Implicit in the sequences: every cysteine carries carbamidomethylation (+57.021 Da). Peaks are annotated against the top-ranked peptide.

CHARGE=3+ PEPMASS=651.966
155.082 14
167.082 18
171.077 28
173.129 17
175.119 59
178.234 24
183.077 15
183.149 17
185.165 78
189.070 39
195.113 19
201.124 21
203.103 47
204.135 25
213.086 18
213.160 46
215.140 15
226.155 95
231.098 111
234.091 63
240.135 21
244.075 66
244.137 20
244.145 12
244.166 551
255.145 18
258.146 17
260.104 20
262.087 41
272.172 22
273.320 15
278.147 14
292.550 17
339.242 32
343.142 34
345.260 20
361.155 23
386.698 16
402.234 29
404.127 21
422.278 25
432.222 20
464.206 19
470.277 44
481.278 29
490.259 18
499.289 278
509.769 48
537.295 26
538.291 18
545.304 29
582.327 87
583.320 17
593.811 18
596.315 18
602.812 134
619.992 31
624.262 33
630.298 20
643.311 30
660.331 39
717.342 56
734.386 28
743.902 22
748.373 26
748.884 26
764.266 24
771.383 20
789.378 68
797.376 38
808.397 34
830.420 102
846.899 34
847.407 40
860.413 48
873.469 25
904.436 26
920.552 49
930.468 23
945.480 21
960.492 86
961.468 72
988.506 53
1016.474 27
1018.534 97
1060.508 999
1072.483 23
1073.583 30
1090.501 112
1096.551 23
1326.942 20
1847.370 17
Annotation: y2 204.14; y4 402.23; y5 499.29; y7 808.40; y9 1018.53; y9(2+) 509.77; y12(2+) 660.33; y14(2+) 797.38; y15(2+) 846.90; b2 262.09; b3 361.16; b6 764.27; y5-18 481.28; y6-98 582.33; y9-98 920.55; y14-98(2+) 748.37; b2-18 244.08; b3-18 343.14; a2 234.09; int(PIK) 339.24; y15(2+) M+1 847.41
Peptide: CTVCNEATPIKT[+79.9663]PPTGK
Match confidence: 0.99
Other contenders: none close
Mods: phosphorylation on T12; Intensity explained: 23%; Cleavages seen: 9 of 16; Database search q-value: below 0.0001; Species: Mus musculus; Precursor neutral mass: 1952.876 Da

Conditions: The material is from Mus musculus. Conditions of this sample: strain: C57; material: sensorimotor cortex homogenate; treatment: monomeric alpha-synuclein (control); time: 3 months post-injection; extract: phosphopeptide enrichment (PolyMAC). For digestion, trypsin was used. The fragmentation method was HCD, and the measurements were made on Orbitrap Fusion Lumos.